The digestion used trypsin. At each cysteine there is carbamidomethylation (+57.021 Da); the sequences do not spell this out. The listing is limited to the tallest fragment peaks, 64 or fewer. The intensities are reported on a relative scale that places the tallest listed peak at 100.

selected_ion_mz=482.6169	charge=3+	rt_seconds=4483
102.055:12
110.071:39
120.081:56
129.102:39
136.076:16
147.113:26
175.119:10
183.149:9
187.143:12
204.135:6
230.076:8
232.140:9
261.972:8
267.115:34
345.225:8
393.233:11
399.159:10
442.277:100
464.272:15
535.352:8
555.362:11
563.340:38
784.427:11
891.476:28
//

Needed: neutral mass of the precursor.
Take the m/z, subtract 1.00728, multiply what remains by 3, and you get 1444.829 Da.

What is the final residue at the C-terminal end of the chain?
Arginine, i.e. R.

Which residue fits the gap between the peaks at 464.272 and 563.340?
The gap is 99.068, which matches valine (V), residue mass 99.068.

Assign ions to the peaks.
- 110.071: H immonium
- 120.081: b_2-NH3^2+
- 175.119: y_1
- 230.076: int ND
- 232.140: y_2
- 345.225: y_3
- 393.233: b_3
- 442.277: y_4
- 464.272: b_4
- 555.362: y_5
- 563.340: b_5
- 784.427: y_7
- 891.476: b_8

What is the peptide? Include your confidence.
VRHAVVNDLPLGR, 99%

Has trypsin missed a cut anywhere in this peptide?
1, C-terminal to R2.